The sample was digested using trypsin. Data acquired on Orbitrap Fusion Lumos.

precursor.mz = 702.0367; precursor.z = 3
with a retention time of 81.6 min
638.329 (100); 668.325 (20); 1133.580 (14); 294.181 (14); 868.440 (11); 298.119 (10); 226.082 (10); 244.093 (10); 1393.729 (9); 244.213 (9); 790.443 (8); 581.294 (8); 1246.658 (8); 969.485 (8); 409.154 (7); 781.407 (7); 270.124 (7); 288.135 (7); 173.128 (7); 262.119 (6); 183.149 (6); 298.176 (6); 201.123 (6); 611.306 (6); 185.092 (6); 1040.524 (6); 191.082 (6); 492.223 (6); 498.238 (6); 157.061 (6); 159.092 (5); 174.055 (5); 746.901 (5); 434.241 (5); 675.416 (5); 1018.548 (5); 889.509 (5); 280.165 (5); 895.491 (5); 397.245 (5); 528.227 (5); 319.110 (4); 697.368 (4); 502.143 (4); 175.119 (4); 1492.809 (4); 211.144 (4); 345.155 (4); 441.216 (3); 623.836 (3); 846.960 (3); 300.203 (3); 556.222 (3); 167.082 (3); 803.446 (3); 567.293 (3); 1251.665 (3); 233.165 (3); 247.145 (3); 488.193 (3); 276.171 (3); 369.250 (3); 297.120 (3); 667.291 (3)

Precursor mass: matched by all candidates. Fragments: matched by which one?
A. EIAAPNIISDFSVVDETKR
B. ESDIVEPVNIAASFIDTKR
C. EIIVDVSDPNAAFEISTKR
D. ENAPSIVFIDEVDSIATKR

Answer: D
Match counts for b and y ions: 1 for A, 1 for B, 1 for C and 17 for D.

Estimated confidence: 99%
Peak labels:
- 175.119: y1
- 226.082: b2-H2O
- 244.093: b2
- 280.165: internal-PSI-H2O
- 297.120: b3-H2O
- 298.176: internal-PSI
- 397.245: internal-PSIV
- 567.293: y10++
- 623.836: y11++
- 675.416: y6
- 697.368: y12++
- 746.901: y13++
- 790.443: y7
- 803.446: y14++
- 846.960: y15++
- 889.509: y8
- 895.491: y16++
- 1018.548: y9
- 1133.580: y10
- 1246.658: y11
- 1393.729: y12
- 1492.809: y13